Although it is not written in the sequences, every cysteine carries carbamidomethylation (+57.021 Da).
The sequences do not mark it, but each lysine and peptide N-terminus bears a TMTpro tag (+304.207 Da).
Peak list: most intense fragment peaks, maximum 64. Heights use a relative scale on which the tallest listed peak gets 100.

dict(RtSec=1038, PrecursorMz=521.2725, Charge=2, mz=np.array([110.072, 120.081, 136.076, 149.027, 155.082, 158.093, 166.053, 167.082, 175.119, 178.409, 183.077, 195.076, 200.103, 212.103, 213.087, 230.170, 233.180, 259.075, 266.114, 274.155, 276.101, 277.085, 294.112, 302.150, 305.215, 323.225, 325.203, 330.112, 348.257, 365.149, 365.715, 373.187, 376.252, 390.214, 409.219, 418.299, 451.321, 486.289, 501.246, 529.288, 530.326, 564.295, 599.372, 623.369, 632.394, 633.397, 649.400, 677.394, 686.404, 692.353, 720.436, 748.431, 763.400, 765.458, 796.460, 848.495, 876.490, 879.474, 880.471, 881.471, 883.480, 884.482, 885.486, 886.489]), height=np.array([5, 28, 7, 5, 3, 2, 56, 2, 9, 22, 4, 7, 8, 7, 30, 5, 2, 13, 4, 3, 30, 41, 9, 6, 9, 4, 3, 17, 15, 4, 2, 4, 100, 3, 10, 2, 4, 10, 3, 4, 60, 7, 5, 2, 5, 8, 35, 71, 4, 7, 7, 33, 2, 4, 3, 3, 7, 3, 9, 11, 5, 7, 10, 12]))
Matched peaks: 376.252 b1, 677.394 b4, 530.326 b3, 166.053 y1, 277.085 y2-NH3, 649.400 a4, 748.431 b5, 276.101 y2-H2O, 120.081 imm(F), 348.257 a1, 305.215 intact tag, 294.112 y2, 200.103 int AQ, 876.490 b6, 720.436 a5, 302.150 int PGF, 373.187 int PGFA, 365.149 y3, 501.246 int PGFAQ, 155.082 int PG, 848.495 a6
Candidate sequences:
- APGFAQM[Oxidation] (98%)
Modified residues: oxidation on M7 | Calculated monoisotopic mass: 1040.5286 Da | Intensity explained: 65% | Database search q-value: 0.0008 | Neutral mass: 1040.530 Da | Order not fixed by the main ion series: P2-G3

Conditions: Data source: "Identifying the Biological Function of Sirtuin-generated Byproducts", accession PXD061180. Sample from Homo sapiens. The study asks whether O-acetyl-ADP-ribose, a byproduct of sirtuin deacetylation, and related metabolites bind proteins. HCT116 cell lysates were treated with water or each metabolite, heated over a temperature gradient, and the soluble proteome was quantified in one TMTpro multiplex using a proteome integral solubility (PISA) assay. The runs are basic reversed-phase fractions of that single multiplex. The sample: strain: HCT116; material: cell lysate; extract: soluble fraction after 48-58 °C heat gradient; multiplexed treatments: water control, O-acetyl-ADP-ribose, ADP-ribose, nicotinamide, NAD, AMP (1 mM each). Proteins were subjected to digestion with trypsin. Note that the data were acquired on Orbitrap Fusion Lumos with HCD fragmentation.